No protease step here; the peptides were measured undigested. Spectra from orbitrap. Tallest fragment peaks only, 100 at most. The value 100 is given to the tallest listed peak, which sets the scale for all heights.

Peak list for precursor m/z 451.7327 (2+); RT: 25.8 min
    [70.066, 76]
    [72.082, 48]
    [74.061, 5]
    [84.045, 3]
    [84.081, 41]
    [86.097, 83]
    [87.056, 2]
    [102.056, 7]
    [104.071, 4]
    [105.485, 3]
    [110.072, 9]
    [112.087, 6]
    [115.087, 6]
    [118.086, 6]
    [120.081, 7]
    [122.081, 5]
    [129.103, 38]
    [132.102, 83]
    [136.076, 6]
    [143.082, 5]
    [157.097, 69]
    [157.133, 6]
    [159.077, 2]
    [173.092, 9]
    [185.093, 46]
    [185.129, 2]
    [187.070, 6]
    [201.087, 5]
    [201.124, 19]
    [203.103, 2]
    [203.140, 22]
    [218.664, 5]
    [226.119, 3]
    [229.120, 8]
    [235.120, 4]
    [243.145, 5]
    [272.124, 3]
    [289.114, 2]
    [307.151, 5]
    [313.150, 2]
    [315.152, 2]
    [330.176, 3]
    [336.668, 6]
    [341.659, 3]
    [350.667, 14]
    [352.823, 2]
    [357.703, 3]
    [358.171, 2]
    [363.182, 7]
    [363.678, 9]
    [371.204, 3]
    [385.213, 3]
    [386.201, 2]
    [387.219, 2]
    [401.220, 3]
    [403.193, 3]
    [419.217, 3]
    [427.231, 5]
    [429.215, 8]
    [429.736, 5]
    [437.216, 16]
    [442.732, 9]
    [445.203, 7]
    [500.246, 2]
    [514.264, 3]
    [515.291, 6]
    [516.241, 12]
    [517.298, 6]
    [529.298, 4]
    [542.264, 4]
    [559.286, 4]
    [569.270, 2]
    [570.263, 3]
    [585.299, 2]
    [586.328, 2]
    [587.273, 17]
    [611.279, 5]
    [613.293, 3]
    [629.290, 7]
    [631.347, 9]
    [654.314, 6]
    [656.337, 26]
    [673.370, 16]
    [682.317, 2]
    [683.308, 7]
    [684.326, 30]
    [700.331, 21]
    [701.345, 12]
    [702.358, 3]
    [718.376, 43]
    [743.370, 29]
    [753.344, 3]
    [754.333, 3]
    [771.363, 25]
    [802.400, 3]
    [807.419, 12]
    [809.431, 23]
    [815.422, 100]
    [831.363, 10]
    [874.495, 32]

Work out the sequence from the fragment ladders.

At charge 2+, a precursor m/z of 451.7327 gives a neutral mass of 901.451 Da.

y series from the C-terminal end, starting value H2O + H+ (19.018):
y1 132.102: +113.084 = L/I
y2 203.140: +71.038 = A
y? 517.298: +314.158 = perhaps K + W (order unknown)
y? 631.347: +114.049 = N
y? 718.376: +87.029 = S
y? 815.422: +97.046 = P
From: last y ion; to: whole peptide (MH+); difference: 87.04 = S

b-ion series, N-terminus onward, starting at 1.007 (a proton):
b2 185.093: +184.086 = perhaps P + S (order unknown)
b3 272.124: +87.031 = S
b5 514.264: +242.140 = perhaps E + L/I, or K + N (order unknown)
b6 629.290: +115.026 = D
b7 700.331: +71.041 = A
b8 771.363: +71.032 = A
Remaining mass between the last b ion and MH+ - H2O: 113.08 = L/I

From b 514.264, y 517.298 and the neutral mass: 128.10 = K

Record: peptide SPSNKDAAL, matched; mass 901.451 Da, calculated. The steps do not tell L from I, so the letters chosen there are not shown by the ladders.

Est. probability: 99%
Explained peaks: y8 at 815.422, imm L/I at 86.097, y1 at 132.102, imm P at 70.066, a2 at 157.097, b2 at 185.093, y7 at 718.376, imm K-NH3 at 84.081, a8 at 743.370, b8 at 771.363, y2 at 203.140, b7 at 700.331, b7²⁺ at 350.667, y7-NH3 at 701.345, precursor-H2O²⁺ at 442.732, y6 at 631.347, b7-NH3 at 683.308, b6 at 629.290, internal SNKD at 445.203, internal DA at 187.070, y5 at 517.298, internal AA-CO at 115.087, internal AA at 143.082, b6-H2O at 611.279, internal PSNK at 427.231, internal NK at 243.145, b8-NH3 at 754.333, internal PSNKDA at 613.293, b7-H2O²⁺ at 341.659, b3 at 272.124, b5 at 514.264, internal SNK at 330.176, b7-H2O at 682.317, internal DA-CO at 159.077, imm N at 87.056, internal NKD at 358.171, b6²⁺ at 315.152, y2-H2O at 185.129